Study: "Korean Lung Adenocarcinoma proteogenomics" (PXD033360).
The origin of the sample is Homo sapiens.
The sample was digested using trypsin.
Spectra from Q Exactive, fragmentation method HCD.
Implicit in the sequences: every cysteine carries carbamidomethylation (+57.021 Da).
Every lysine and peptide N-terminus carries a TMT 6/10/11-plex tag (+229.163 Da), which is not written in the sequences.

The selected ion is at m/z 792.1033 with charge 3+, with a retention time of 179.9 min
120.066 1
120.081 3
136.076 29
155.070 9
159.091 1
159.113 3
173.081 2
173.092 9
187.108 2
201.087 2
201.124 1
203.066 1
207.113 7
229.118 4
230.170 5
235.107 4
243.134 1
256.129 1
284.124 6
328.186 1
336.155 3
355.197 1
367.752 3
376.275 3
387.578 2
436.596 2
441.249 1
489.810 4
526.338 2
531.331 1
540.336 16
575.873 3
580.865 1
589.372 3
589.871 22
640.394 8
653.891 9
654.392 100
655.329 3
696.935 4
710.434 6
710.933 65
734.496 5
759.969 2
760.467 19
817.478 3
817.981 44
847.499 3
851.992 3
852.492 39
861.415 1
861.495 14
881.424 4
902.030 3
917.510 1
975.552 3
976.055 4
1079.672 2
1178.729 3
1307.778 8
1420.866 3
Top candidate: FKPFTVEIVDSVEAYAT
How sure: 0.99
PTMs: only the fixed ones
Chemical formula: C106[13C]8H174N20[15N]2O32
Calculated monoisotopic mass: 2373.2874 Da
Matched intensity: 84%
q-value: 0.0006
From protein: Phosphoglucomutase-1 (PGM1, P36871)
Protein positions: 181-197
Precursor neutral mass: 2373.288 Da
Termini: one end was not made by the enzyme
Order taken from the database: F1-K2, P3-F4, V12-E13, A14-A16
Annotated peaks: 120.066 (y1); 734.496 (b2); 367.752 (b2^2); 489.810 (b4^2); 1079.672 (b5); 540.336 (b5^2); 1178.729 (b6); 589.871 (b6^2); 1307.778 (b7); 654.392 (b7^2); 1420.866 (b8); 710.933 (b8^2); 760.467 (b9^2); 817.981 (b10^2); 861.495 (b11^2); 975.552 (b13^2); 173.092 (y2-18); 336.155 (y3-18); 531.331 (b5-18^2); 580.865 (b6-18^2); 852.492 (b11-18^2); 902.030 (b12-18^2); 159.113 (internal SV-28); 187.108 (internal SV); 201.087 (internal EA); 201.124 (internal TV); 203.066 (internal DS); 207.113 (internal AY-28); 229.118 (internal VE); 235.107 (internal AY); 243.134 (internal EI); 328.186 (internal IVD); 120.081 (imm. F); 136.076 (imm. Y); 230.170 (whole tag); 976.055 (b13^2 13C)